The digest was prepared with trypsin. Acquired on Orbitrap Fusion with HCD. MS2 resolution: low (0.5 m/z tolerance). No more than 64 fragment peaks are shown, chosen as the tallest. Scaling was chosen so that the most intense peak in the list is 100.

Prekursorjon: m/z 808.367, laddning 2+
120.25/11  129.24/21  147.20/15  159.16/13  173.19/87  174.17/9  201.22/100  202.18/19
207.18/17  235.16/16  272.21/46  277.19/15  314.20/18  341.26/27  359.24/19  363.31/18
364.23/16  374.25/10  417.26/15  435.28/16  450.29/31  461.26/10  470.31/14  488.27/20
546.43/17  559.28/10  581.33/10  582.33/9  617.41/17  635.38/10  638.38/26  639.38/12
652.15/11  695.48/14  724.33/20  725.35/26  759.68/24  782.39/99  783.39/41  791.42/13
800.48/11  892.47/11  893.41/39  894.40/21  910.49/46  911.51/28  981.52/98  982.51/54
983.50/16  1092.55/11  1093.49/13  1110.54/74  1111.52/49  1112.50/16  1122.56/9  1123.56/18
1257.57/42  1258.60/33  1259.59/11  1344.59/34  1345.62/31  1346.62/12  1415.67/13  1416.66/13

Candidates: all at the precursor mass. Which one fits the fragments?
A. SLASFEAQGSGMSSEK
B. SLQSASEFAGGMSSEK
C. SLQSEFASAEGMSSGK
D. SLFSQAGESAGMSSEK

A.

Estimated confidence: 0.99
Annotation: 120.25 [F immonium] | 129.24 [y1-H2O] | 147.20 [y1] | 173.19 [a2] | 201.22 [b2] | 272.21 [b3] | 341.26 [b4-H2O] | 359.24 [b4] | 363.31 [y3] | 450.29 [y4] | 488.27 [b5-H2O] | 581.33 [y5] | 617.41 [b6-H2O] | 635.38 [b6] | 638.38 [y6] | 639.38 [y6 13C] | 725.35 [y7] | 782.39 [y8] | 783.39 [y8 13C] | 892.47 [y9-H2O] | 893.41 [y9-NH3] | 894.40 [y9-NH3 13C] | 910.49 [y9] | 911.51 [y9 13C] | 981.52 [y10] | 982.51 [y10 13C] | 1092.55 [y11-H2O] | 1093.49 [y11-NH3] | 1110.54 [y11] | 1111.52 [y11 13C] | 1257.57 [y12] | 1258.60 [y12 13C] | 1344.59 [y13] | 1345.62 [y13 13C] | 1415.67 [y14] | 1416.66 [y14 13C]